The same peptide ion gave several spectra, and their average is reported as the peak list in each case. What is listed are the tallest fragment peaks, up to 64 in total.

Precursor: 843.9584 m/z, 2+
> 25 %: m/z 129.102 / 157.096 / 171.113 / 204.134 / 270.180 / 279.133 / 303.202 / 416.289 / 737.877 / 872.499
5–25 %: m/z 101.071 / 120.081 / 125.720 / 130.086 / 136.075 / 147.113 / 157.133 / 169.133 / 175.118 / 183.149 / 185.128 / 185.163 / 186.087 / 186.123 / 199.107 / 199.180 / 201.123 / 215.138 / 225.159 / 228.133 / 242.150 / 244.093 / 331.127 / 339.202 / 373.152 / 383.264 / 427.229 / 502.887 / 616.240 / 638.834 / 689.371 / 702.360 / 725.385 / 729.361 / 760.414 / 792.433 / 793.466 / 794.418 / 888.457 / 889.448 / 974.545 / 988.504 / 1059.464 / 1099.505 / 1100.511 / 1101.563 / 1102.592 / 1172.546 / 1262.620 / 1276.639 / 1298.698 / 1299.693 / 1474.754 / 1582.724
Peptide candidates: {"GVLPTC(+14.02)QDTGTAIIVGK": "99%"}
Modifications: methylation on C6
Molecular formula: C73H127N19O24S
Share of listed intensity explained: 31%
Bonds covered: 7 of 16
Labelled peaks: Q immonium 101.071; a2 129.102; y1-17 130.086; y1 147.113; b2 157.096; y2-18 186.123; y2 204.134; b3 270.180; y3 303.202; IIVG internal 383.264; y4 416.289; y10 974.545

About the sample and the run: The sample comes from Escherichia coli. How were the ions fragmented? By HCD.